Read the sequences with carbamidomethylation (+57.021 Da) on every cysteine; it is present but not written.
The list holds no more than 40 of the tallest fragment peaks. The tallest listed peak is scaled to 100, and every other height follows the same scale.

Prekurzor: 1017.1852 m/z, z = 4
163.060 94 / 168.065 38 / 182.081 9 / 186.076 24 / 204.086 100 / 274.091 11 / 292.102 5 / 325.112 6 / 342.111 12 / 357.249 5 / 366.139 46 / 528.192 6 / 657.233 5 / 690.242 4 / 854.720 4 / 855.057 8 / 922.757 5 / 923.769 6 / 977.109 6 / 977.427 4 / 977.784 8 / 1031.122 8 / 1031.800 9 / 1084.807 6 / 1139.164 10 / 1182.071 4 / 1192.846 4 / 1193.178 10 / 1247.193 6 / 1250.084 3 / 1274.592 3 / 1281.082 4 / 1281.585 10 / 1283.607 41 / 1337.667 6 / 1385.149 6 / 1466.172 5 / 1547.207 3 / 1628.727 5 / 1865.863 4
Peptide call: no reliable match
Measured neutral mass: 4064.712 Da

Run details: The proteins underwent trypsin digestion. The data were collected using HCD fragmentation.